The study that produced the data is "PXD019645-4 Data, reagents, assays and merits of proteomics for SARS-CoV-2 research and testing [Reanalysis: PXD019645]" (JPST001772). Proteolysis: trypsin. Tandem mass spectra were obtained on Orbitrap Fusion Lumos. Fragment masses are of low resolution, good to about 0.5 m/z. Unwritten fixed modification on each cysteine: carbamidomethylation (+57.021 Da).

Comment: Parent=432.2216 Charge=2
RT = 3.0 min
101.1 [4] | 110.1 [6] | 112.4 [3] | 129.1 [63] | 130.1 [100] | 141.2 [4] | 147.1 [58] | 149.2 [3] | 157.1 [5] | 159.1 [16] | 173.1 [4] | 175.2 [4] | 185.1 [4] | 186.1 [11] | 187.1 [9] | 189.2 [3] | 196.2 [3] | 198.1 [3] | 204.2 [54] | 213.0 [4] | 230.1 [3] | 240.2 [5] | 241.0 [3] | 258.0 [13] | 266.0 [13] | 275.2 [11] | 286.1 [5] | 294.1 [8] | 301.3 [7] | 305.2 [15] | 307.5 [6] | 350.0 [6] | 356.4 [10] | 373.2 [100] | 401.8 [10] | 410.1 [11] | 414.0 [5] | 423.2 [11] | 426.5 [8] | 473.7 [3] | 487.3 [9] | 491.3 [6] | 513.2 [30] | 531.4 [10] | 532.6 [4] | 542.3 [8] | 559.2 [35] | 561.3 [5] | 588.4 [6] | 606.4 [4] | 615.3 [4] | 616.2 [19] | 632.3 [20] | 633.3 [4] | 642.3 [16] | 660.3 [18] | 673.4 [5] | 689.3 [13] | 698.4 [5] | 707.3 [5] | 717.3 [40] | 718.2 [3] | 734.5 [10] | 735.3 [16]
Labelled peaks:
147.1  y1 +K
204.2  y2 +G
305.2  y3 +T
491.3  y4 +W
606.4  y5 +D
707.3  y6 +T
258.0  b2 +RT
373.2  b3 +D
559.2  b4 +W
660.3  b5 +T
717.3  b6 +G
130.1  y1-NH3
186.1  y2-H2O
240.2  b2-H2O
542.3  b4-NH3
642.3  b5-H2O
129.1  a1
230.1  a2
632.3  a5
689.3  y6-H2O or a6
423.2  p-H2O++
159.1  Imm-W
718.2  b6 isotope
ID: RTDWTGK
How sure: confident, 99%
Runners-up: none in contention
PTMs: none
Molecular formula: C37H58N12O12
Calculated mass: 862.4297 Da
Precursor error: -1.2 ppm
Matched intensity: 68%
Backbone bonds with an ion: 6 of 6
Measured neutral mass: 862.429 Da